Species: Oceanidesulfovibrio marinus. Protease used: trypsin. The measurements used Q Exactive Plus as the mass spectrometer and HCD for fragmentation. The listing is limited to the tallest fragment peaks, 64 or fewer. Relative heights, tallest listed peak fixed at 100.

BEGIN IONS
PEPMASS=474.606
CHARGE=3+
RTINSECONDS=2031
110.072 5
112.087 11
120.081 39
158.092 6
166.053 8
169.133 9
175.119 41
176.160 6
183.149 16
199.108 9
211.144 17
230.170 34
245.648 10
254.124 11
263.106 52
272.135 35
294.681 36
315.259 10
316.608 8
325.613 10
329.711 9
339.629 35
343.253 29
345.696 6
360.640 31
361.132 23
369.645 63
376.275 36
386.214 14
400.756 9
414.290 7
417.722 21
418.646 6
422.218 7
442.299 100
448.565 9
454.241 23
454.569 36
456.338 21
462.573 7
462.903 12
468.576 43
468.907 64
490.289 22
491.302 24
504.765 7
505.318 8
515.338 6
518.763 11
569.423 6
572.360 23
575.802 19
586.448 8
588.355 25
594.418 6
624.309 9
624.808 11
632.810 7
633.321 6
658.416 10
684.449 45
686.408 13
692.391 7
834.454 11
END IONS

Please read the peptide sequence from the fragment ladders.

The precursor has m/z 474.606 and charge 3+, which gives a neutral mass of 1420.796 Da.

The y series goes from the C-terminus, and its starting value is water plus a proton (19.018):
y1 376.275: +357.257 = K(+229.16)
y2 491.302: +115.027 = D
y3 588.355: +97.053 = P
Gap from the last y ion to MH+: 833.45 = residues left unassigned

b series | from N-terminus | start H+ (1.007):
b1 343.253: +342.246 = L/I with the terminal +229.16
b2 414.290: +71.037 = A
b3 515.338: +101.048 = T
b4 572.360: +57.022 = G
b6 834.454: +262.094 = a mass that would fit D + F, or M + M
Remainder from the last b ion to MH+ minus water: 569.34 = residues left unassigned

Result: [TMT6plex]-LATG[262.094 Da]PDK[TMT6plex], incomplete where a mass is shown. L is written for L/I.

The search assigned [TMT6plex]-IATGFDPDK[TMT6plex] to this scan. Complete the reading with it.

The gap of 262.094 is FD, calculated 262.095.
The peptide's calculated mass is 1420.797 Da.

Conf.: 99%
Interpreted peaks:
imm. F: 120.08
tag ion: 230.17
y3^2: 294.68
a1: 315.26
b1: 343.25
y1: 376.28
b2: 414.29
y6^2: 454.24
y2: 491.30
y7^2: 504.77
b3: 515.34
b4: 572.36
y3: 588.36
b6: 834.45